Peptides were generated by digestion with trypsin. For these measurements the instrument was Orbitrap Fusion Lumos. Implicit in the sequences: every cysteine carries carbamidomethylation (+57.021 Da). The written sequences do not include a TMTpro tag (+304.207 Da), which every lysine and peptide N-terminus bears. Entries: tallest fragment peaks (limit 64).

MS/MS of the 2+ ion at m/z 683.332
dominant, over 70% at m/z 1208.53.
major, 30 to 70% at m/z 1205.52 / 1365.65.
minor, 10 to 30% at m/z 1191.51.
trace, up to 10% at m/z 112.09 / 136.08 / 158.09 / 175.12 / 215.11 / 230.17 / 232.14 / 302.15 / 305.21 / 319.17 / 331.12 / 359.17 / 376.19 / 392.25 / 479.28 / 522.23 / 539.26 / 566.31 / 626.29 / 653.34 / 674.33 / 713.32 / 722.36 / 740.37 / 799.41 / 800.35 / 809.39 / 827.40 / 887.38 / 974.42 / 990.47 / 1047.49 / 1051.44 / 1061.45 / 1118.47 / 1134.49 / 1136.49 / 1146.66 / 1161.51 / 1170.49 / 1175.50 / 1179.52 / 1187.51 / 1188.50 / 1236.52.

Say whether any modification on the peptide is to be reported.
None.

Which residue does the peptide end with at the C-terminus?
That is arginine (R).

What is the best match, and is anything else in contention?
SSSSSSYGSGR, high, 99%

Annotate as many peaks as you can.
R-NH3 immonium 112.09
Y immonium 136.08
y1-NH3 158.09
y1 175.12
y2-NH3 215.11
y2 232.14
y3-NH3 302.15
cleaved tag 305.21
y3 319.17
y4-NH3 359.17
y4 376.19
b1 392.25
b2 479.28
y5-NH3 522.23
y5 539.26
b3 566.31
y6 626.29
b4 653.34
precursor-H2O++ 674.33
y7 713.32
b5-H2O 722.36
b5 740.37
a6 799.41
y8 800.35
b6-H2O 809.39
b6 827.40
y9 887.38
y10 974.42
b7 990.47
b8 1047.49
precursor 1365.65

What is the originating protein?
Heterogeneous nuclear ribonucleoprotein A1 (Hnrnpa1, P49312), residues 308 to 318 (shared; other genes: 1).

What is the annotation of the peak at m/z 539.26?
At m/z 539.26 the ion is y5, which denotes the last 5 residues (YGSGR), charge 1+.

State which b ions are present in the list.
b1, b2, b3, b4, b5, b6, b7 and b8.

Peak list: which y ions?
y1, y2, y3, y4, y5, y6, y7, y8, y9 and y10.